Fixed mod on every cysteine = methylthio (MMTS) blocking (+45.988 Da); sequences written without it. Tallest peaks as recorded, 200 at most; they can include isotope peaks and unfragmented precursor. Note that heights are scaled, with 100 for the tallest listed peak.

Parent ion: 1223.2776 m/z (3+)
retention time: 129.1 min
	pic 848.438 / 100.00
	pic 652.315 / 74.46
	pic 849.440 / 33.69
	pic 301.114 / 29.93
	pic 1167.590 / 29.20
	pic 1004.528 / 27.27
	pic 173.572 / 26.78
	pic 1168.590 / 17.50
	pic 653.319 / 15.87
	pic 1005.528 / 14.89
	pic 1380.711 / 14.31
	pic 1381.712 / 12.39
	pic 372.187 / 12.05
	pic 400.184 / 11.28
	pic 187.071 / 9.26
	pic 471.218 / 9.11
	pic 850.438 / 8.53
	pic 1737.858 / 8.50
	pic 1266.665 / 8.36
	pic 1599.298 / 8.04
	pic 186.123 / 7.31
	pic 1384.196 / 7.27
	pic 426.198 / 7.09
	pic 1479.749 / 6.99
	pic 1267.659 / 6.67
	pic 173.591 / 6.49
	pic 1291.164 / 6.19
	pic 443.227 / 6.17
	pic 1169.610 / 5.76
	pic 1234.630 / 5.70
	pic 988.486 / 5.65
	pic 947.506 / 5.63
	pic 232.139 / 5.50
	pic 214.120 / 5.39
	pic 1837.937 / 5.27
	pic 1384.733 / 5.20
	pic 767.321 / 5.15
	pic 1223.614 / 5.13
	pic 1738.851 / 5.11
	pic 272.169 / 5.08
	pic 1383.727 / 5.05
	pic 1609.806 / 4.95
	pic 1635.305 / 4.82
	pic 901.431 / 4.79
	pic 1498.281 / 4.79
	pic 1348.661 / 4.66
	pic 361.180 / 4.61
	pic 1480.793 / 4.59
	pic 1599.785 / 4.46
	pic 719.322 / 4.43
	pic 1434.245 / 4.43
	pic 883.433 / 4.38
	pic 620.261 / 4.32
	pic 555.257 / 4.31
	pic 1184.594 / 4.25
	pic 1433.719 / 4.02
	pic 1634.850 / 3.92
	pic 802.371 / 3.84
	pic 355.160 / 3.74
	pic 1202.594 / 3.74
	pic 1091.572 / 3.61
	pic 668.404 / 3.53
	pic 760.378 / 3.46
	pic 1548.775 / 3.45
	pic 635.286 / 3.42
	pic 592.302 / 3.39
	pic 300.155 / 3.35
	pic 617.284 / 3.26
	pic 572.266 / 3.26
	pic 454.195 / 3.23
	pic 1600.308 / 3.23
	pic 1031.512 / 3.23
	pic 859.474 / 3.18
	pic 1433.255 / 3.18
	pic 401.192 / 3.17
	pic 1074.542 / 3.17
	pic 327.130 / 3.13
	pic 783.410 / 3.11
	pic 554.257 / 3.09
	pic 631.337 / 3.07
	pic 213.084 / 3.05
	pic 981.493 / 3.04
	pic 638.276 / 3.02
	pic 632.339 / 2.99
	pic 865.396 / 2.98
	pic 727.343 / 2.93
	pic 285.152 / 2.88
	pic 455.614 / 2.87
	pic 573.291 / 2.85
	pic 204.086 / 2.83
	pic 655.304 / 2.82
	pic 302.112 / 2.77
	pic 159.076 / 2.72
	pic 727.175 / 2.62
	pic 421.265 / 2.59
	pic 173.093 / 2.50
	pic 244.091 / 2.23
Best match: not identified

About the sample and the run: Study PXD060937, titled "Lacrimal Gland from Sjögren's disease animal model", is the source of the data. Sampled organism(s): Mus musculus. Sample conditions: material: lacrimal gland; strain: BALB/c; health: healthy control; time: 38 weeks of age; extract: urea lysate, S-Trap tryptic digest. The enzyme used for digestion was trypsin. MS2 spectra: HCD, acquired on Orbitrap Fusion ETD.